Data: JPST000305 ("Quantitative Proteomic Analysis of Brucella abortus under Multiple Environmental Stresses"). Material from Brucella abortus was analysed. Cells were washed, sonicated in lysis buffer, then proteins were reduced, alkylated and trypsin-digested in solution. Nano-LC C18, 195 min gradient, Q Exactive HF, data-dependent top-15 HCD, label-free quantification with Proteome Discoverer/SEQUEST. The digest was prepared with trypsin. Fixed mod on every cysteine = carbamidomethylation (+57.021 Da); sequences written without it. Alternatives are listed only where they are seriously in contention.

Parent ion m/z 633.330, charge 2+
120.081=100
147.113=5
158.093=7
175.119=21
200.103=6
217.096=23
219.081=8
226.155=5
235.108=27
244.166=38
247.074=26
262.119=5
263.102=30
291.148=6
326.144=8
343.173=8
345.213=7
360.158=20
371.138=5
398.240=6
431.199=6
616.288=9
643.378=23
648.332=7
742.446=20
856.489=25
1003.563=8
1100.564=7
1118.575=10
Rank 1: FDFNVNIATPK (confident, 99%)
Chemical formula: C59H88N14O17; Bonds covered: 8 of 10; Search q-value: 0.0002; Protein: Ornithine carbamoyltransferase (argF, Q57F56); Protein positions: 178-188; Taxon: Brucella abortus; Precursor neutral mass: 1264.645 Da; Order not shown by the fragments: N6-A8
Annotation: 120.081: Imm-F, 147.113: y1, 226.155: y2-H2O, 235.108: a2, 244.166: y2, 262.119: FN internal, 263.102: b2, 345.213: y3, 398.240: y4-H2O, 643.378: y6, 742.446: y7, 856.489: y8, 1003.563: y9, 1100.564: y10-H2O, 1118.575: y10